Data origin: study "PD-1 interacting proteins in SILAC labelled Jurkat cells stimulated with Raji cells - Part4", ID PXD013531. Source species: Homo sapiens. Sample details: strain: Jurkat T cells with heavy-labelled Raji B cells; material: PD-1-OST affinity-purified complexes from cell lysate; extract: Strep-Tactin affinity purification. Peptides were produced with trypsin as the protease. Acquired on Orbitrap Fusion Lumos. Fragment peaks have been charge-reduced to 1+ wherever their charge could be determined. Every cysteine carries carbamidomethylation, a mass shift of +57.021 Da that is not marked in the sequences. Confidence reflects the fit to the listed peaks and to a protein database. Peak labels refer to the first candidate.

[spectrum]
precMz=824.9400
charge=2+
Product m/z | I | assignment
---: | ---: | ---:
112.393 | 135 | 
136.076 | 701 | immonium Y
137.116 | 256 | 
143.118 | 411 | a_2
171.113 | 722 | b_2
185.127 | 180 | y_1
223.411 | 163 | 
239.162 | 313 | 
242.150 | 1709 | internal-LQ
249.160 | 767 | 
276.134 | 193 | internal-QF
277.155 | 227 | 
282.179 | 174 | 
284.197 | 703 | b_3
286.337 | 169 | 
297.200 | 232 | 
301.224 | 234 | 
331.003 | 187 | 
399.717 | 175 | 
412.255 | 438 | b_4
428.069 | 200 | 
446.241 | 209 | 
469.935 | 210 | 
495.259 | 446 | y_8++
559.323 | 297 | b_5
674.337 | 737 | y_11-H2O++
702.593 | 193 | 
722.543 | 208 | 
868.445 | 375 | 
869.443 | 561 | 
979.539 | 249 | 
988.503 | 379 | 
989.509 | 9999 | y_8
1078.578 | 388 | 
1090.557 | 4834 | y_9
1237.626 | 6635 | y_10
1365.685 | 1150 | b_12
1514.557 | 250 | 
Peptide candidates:
#1 AVLQFTPASWTYVR(+10) - secure
Modified residues: a heavy SILAC label on R14
Formula: C72[13C]6H115N15[15N]4O20
Error: +0.4 ppm
Explained intensity: 82%
Backbone bonds with an ion: 7 of 13
From protein: Phosphatidylserine synthase 1 (PTDSS1, P48651)
Neutral mass: 1647.865 Da
Order not fixed by the main ion series: A1-V2, P7-Y12